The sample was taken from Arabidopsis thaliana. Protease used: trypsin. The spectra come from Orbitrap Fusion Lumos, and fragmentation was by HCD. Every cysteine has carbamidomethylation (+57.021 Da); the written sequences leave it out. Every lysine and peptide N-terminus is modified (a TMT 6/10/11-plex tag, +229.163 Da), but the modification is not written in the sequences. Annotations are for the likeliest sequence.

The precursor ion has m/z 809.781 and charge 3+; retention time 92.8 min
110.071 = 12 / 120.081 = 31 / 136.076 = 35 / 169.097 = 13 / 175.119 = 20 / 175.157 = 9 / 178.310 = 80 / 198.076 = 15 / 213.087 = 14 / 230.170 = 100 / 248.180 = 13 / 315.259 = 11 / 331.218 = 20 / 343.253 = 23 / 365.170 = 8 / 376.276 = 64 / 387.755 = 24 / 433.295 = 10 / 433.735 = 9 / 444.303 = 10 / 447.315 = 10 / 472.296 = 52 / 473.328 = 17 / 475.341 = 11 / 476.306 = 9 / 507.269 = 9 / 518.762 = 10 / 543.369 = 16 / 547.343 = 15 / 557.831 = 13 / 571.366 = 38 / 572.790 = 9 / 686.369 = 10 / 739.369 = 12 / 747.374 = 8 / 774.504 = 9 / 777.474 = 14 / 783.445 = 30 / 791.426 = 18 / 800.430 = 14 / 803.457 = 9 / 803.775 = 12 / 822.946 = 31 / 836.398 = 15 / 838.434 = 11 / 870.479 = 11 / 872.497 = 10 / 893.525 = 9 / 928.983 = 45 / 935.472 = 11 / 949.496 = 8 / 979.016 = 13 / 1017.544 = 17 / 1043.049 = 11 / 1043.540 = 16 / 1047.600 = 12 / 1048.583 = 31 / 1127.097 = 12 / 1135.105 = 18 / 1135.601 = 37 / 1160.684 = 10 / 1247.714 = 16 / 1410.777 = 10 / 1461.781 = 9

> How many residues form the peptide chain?
The peptide is 17 residues long.

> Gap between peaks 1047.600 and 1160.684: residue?
The step is 113.084; leucine or isoleucine (L/I) has residue mass 113.084 and matches it.

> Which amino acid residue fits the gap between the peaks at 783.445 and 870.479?
A residue mass of 87.032, that of serine (S), matches the observed gap of 87.034.

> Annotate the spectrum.
m/z 175.119: y1
m/z 774.504: y4
m/z 387.755: y4²⁺
m/z 1047.600: y7
m/z 1160.684: y8
m/z 1247.714: y9
m/z 1410.777: y10
m/z 822.946: y12²⁺
m/z 928.983: y14²⁺
m/z 343.253: b1
m/z 472.296: b2
m/z 571.366: b3
m/z 783.445: b5
m/z 870.479: b6
m/z 1017.544: b7
m/z 1127.097: b16²⁺
m/z 872.497: y5-NH3
m/z 315.259: a1
m/z 444.303: a2
m/z 543.369: a3
m/z 803.775: p-H2O³⁺
m/z 213.087: int. PD
m/z 120.081: immonium F
m/z 136.076: immonium Y
m/z 230.170: cleaved tag

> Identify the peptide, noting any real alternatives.
IEVPDSFYSLSADEIKR
Match confidence: near certain, 99%
Could also be: none

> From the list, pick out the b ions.
b1, b2, b3, b5, b6, b7 and b16.